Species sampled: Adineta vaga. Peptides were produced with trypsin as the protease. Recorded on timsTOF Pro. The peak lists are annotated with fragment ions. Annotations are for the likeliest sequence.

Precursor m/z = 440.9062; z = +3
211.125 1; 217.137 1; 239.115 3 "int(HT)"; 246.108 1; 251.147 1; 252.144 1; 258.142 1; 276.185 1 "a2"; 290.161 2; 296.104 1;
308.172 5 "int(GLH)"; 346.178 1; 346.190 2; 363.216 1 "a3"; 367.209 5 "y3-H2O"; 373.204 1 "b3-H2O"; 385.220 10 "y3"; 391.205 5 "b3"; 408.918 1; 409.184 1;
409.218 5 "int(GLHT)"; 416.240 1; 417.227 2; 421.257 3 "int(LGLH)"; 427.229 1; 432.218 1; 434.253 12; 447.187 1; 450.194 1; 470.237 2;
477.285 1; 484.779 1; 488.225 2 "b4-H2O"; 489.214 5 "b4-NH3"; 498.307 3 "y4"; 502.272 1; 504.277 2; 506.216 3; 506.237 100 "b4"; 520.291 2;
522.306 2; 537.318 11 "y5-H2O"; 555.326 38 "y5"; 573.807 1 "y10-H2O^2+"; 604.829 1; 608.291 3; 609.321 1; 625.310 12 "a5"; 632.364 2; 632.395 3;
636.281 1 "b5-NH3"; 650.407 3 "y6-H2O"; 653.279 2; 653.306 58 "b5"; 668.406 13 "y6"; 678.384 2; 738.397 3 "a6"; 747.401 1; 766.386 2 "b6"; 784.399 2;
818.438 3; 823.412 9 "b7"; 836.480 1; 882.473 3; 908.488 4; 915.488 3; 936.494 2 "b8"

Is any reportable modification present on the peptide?
No, none.

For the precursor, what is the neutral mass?
Neutral mass = 3 × (m/z − 1.00728) = 1319.697 Da.

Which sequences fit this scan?
RFSDFLGLHTK
Probability correct: 0.99

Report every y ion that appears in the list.
y3, y4, y5 and y6.